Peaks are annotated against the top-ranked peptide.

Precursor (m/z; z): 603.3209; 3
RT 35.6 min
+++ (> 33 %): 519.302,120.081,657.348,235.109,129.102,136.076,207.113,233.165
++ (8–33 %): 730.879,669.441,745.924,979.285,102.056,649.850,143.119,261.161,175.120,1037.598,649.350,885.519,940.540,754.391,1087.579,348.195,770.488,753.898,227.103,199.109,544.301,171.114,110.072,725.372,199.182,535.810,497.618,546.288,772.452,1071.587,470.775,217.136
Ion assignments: 175.120 = y1; 669.441 = y6; 770.488 = y7; 885.519 = y8; 1087.579 = y9; 544.301 = y9++; 657.348 = y11++; 730.879 = y12++; 235.109 = b2; 348.195 = b3; 207.113 = a2; 171.114 = internal-TP-CO; 199.109 = internal-TP; 227.103 = internal-PE; 233.165 = internal-LF-CO; 261.161 = internal-LF; 102.056 = immonium E; 120.081 = immonium F; 136.076 = immonium Y
Match: AYLFPEW(ox)DTPIKVGR
Est. probability: 90%
Other candidates: none
Modified residues: oxidation on W7; Error: +5.7 ppm; Intensity explained: 54%; From protein: Glutamate synthase (NADPH/NADH) small chain (SAMN02745219_02206, A0A1M6I5E3); Neutral mass: 1806.941 Da; Order not fixed by the main ion series: A1-Y2, P5-E6, P10-G14

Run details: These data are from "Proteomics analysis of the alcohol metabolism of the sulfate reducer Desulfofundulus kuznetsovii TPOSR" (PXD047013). Biological source: Desulfofundulus sp. TPOSR. The sample: strain: TPOSR (DSM 110707); genome: GCF_011393055.1; material: cells; treatment: lactate (20 mM) as electron donor; time: mid-exponential phase. Protease used: trypsin. Acquisition: HCD on Orbitrap Exploris 480.